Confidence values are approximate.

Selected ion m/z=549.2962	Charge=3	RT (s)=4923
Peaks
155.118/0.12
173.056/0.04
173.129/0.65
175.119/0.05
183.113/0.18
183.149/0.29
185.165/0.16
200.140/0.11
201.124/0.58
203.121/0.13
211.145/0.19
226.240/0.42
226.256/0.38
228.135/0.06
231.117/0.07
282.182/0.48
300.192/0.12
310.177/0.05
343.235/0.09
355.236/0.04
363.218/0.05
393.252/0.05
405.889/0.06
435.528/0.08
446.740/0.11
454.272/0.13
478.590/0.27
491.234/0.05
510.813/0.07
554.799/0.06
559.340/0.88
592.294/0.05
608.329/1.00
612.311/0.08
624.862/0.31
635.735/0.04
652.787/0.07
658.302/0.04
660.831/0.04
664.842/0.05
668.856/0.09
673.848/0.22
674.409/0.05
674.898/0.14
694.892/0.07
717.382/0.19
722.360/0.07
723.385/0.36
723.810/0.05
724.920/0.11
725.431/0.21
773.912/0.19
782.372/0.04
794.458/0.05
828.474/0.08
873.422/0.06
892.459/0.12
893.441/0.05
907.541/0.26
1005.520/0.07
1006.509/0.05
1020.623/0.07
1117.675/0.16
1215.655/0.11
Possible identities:
* VTVMPIIS(+79.97)PERPVK	99%
Modifications: phosphorylation on S8
Calculated mass: 1644.8674 Da
Error: -0.4 ppm
Bond coverage: 7 of 13
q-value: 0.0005
Measured neutral mass: 1644.867 Da
Peaks accounted for:
a2 173.129
b2-H2O 183.113
int. PI-CO 183.149
b2 201.124
int. VM-CO 203.121
int. PI 211.145
int. VM 231.117
b3-H2O 282.182
b3 300.192
y3 343.235
y6 2+ 363.218
y8-H3PO4 2+ 454.272
y9-H3PO4 2+ 510.813
y10-H3PO4 2+ 559.340
y10 2+ 608.329
y11-H3PO4 2+ 624.862
y11-H2O 2+ 664.842
y11 2+ 673.848
y12 2+ 723.385
y13-H3PO4 2+ 724.920
y6 725.431
y13 2+ 773.912
y7-H3PO4 794.458
y8-H3PO4 907.541
y8 1005.520
y9-H3PO4 1020.623
y10-H3PO4 1117.675
y10 1215.655

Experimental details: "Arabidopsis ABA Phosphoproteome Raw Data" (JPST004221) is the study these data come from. The sample was taken from Arabidopsis thaliana. Recorded for this sample: strain: Col-0; genotype: wild type; material: shoot; treatment: abscisic acid (ABA); dose: 50 µM; time: 90 min; extract: phosphopeptide enrichment (HAMMOC). Proteolysis: trypsin. The mass spectrometer used was Q Exactive, with HCD as the fragmentation method.